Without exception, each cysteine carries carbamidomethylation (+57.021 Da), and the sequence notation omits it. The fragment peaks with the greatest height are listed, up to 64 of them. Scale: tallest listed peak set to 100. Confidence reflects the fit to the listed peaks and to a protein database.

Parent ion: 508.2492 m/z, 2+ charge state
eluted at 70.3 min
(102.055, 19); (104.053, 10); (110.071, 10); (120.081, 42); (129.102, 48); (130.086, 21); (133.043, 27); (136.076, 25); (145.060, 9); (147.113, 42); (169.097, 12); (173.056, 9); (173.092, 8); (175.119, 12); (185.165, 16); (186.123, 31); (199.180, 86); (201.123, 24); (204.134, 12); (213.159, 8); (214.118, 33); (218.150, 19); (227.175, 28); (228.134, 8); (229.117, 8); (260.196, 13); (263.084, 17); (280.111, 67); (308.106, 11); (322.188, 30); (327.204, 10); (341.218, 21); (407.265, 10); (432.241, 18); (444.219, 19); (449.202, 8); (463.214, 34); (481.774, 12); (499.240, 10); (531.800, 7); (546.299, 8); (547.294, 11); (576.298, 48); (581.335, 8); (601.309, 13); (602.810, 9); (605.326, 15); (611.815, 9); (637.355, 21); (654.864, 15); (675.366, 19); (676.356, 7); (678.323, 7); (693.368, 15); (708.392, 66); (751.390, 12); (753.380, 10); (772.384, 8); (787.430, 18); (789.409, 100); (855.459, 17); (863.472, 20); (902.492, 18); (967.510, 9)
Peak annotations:
m/z 147.11: y1
m/z 260.20: y2
m/z 407.27: y3
m/z 637.36: y5
m/z 708.39: y6
m/z 855.46: y7
m/z 308.11: b2
m/z 129.10: y1-H2O
m/z 130.09: y1-NH3
m/z 133.04: a1
m/z 280.11: a2
m/z 499.24: precursor-H2O^2
m/z 449.20: int. FATE
m/z 102.06: Imm-E
m/z 120.08: Imm-F
Possible sequences:
- CFATEFLK	99%
Mods: only the fixed ones | Theoretical neutral mass: 1014.4845 Da | Bonds covered: 6 of 7 | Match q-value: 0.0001 | Order not fixed by the main ion series: T4-E5
Likely co-fragmented peptide: IINVLGSDGK (2+, m/z 508.29): y2 204.13, b2 227.18, b3 341.22, y5 463.21, y6 576.30, y7 675.37, y8 789.41, y9 902.49

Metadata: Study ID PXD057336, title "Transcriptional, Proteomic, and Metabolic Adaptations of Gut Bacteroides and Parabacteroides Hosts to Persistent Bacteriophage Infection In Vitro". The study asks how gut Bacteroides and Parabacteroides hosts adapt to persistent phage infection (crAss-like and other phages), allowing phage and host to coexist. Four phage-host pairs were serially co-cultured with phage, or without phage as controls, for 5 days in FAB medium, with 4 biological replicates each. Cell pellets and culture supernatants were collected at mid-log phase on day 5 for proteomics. The peptides come from proteins digested with trypsin. Run on Orbitrap Exploris 480, fragmented with HCD.